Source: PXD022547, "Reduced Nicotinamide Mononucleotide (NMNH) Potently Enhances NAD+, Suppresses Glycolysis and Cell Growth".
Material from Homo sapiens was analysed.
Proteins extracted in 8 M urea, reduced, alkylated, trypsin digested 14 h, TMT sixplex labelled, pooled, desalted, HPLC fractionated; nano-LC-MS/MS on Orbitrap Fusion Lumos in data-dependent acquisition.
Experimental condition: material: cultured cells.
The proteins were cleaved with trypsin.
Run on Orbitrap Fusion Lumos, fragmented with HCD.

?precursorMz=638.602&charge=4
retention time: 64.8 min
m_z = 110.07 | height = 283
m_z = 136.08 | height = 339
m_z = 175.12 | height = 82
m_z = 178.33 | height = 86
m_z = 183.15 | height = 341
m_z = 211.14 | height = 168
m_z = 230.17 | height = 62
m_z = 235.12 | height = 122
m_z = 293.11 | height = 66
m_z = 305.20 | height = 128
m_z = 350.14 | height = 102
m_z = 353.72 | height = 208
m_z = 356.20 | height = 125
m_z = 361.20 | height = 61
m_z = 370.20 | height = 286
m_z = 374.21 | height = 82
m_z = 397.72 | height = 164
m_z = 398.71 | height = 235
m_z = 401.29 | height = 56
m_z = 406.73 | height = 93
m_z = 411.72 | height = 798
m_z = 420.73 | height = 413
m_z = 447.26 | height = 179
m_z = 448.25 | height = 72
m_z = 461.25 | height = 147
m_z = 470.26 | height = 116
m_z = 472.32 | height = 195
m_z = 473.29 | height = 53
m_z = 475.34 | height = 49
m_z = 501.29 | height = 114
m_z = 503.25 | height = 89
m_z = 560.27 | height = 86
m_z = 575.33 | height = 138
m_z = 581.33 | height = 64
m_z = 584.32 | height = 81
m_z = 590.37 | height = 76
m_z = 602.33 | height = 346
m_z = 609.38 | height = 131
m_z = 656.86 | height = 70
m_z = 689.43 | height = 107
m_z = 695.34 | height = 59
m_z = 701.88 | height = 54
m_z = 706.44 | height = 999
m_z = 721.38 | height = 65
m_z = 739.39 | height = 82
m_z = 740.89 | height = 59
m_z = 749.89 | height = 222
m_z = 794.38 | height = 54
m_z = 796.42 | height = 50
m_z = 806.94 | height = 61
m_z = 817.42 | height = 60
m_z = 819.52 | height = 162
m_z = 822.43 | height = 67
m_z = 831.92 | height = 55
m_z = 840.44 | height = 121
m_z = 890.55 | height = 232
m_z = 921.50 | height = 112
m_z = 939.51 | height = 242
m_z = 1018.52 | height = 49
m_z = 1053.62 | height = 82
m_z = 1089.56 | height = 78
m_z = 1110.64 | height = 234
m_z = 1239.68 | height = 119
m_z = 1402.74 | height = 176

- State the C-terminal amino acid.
  R = arginine.

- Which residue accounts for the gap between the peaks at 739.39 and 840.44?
  Gap 101.05: threonine (T), residue mass 101.05.

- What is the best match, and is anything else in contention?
  [TMT6plex]-DGVTHTVPIYEGYALPHAILR
How sure: 0.99

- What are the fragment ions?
    706.44 y6
  411.72 b6-H2O++
  420.73 b6++
  602.33 b4
  183.15 internal PI-CO
  136.08 imm Y
  370.20 b5++
  110.07 imm H
  939.51 b7
  1110.64 y10
  890.55 y8
  749.89 b12++
  353.72 y6++
  472.32 y4
  1402.74 y12
  211.14 internal PI
  819.52 y7
  461.25 b7-H2O++
  575.33 b9++
  609.38 y5
  305.20 y5++
  235.12 internal PH
  840.44 b6
  1239.68 y11
  470.26 b7++
  501.29 b3
  921.50 b7-H2O
  350.14 internal YEG
  503.25 internal PIYE
  560.27 internal PIYEG
  374.21 internal PIY
  175.12 y1
  739.39 b5
  1053.62 y9
  584.32 b4-H2O
  656.86 b10++
  822.43 b6-H2O
  293.11 internal YE
  721.38 b11++
  230.17 whole tag
  361.20 b5-H2O++
  806.94 y14++
  740.89 b12-H2O++
  401.29 y3
  701.88 y12++
  473.29 a3